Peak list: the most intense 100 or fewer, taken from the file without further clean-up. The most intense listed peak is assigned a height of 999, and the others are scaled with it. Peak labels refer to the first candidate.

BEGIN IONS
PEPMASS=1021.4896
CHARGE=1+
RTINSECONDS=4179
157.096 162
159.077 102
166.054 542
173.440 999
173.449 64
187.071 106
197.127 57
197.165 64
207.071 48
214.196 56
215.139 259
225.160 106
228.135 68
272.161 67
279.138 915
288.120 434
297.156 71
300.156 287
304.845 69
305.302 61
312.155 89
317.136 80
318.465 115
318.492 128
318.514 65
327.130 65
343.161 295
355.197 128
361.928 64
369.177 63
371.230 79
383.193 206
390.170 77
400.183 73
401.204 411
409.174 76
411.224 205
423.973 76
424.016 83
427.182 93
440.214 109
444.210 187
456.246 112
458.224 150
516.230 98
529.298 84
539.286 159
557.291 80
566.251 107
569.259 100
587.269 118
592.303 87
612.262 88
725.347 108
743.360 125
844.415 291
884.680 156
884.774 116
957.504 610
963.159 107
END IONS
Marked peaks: 157.096: b2, 166.054: y1, 215.139: y2-CH4SO, 228.135: b3, 272.161: internal LTG, 279.138: y2, 288.120: internal TGE, 300.156: internal ADL, 343.161: b4, 390.170: y3-H2O, 401.204: y4-CH4SO, 456.246: b5, 529.298: a6, 539.286: b6-H2O, 557.291: b6, 566.251: y5, 725.347: b8-H2O, 743.360: b8
Interpretation: GVADLTGELM[Oxidation]
Estimated confidence: confident
Not ruled out: n/a
Modifications: oxidation on M10 | Formula: C42H72N10O17S | Calculated mass: 1020.4798 Da | Backbone bonds with an ion: 7 of 9 | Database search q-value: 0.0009 | Precursor neutral mass: 1020.482 Da

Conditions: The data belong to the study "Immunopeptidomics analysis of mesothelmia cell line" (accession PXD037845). Source organism: Homo sapiens. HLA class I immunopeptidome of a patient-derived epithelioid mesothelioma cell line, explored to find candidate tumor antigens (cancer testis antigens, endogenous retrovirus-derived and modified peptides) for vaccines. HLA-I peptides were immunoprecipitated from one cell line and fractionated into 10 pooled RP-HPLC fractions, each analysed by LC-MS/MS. The experiment did not involve protease digestion of the sample. The instrument in this experiment was Orbitrap Fusion.